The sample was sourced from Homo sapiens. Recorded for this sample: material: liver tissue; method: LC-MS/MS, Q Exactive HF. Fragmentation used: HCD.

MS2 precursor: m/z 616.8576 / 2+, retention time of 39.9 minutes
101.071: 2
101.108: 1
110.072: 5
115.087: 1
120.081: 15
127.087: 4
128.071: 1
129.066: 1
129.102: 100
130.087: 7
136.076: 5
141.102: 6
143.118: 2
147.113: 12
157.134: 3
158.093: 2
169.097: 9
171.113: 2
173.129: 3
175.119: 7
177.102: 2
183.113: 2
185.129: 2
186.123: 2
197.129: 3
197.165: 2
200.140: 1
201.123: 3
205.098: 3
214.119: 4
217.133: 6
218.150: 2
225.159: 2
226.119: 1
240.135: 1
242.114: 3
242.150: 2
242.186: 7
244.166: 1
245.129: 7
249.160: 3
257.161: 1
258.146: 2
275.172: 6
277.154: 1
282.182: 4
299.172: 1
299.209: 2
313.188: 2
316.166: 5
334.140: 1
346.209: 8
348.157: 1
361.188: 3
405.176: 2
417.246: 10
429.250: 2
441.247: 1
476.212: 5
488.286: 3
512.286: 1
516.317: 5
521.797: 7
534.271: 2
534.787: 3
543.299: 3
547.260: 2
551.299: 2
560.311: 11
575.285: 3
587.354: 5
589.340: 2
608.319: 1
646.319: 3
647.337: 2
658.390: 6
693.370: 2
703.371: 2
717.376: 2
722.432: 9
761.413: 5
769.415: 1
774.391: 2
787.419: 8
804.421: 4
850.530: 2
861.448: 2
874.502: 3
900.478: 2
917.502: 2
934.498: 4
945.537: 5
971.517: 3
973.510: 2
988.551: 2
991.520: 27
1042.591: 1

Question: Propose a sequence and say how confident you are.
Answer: LKGFEAAVAAGAK
Conf.: highly likely, 90%

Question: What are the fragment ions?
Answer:
147.113,y1
218.150,y2
275.172,y3
346.209,y4
417.246,y5
516.317,y6
587.354,y7
658.390,y8
934.498,y10
991.520,y11
560.311,y12++
242.186,b2
299.209,b3
129.102,y1-H2O
130.087,y1-NH3
200.140,y2-H2O
201.123,y2-NH3
257.161,y3-H2O
258.146,y3-NH3
769.415,y9-H2O
973.510,y11-H2O
225.159,b2-NH3
282.182,b3-NH3
429.250,b4-NH3
242.150,int. AAV
299.172,int. VAAG
313.188,int. AAVA
334.140,int. GFE
348.157,int. FEA
405.176,int. GFEA
101.108,imm(K)
120.081,imm(F)

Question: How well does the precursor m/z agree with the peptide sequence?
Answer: The calculated m/z comes out at 616.8535, for an error of +6.6 ppm.

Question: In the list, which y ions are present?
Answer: y1, y2, y3, y4, y5, y6, y7, y8, y10, y11 and y12.

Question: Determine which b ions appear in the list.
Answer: b2 and b3.